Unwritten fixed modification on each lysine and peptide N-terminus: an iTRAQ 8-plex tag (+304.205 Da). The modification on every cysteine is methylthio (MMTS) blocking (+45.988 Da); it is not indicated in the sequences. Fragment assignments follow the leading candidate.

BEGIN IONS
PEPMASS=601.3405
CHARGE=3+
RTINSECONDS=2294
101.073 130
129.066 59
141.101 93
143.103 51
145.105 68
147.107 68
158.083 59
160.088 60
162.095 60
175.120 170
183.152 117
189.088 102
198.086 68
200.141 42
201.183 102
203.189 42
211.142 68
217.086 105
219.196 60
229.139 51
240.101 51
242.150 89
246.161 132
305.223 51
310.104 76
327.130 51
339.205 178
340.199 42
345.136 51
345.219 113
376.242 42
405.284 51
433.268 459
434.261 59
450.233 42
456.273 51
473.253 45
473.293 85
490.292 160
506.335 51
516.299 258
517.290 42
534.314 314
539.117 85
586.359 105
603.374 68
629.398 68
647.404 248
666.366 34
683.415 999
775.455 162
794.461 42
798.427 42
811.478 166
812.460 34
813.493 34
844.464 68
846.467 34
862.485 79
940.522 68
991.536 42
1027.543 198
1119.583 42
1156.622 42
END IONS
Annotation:
175.120 → y1
246.161 → y2
345.219 → y3
473.293 → y4
586.359 → y5
683.415 → y6
811.478 → y7
940.522 → y8
1027.543 → y9
433.268 → b1
534.314 → b2
647.404 → b3
775.455 → b4
862.485 → b5
991.536 → b6
1119.583 → b7
794.461 → y7-NH3
516.299 → b2-H2O
517.290 → b2-NH3
629.398 → b3-H2O
844.464 → b5-H2O
405.284 → a1
211.142 → int. PL
242.150 → int. LQ
327.130 → int. QSE-H2O
345.136 → int. QSE
Putative peptide: QTLQSEQPLQVAR
ID confidence: 0.99
Modifications: only the fixed ones | Mass error: -0.2 ppm | Share of listed intensity explained: 62% | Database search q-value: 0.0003 | Measured neutral mass: 1801.000 Da | Residues whose order the peaks leave open: none

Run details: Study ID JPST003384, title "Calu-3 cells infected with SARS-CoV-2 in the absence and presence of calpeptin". The sample was sourced from Homo sapiens. Conditions of this sample: strain: Calu-3; material: cells. Protease: trypsin. Acquisition instrument: TripleTOF 5600.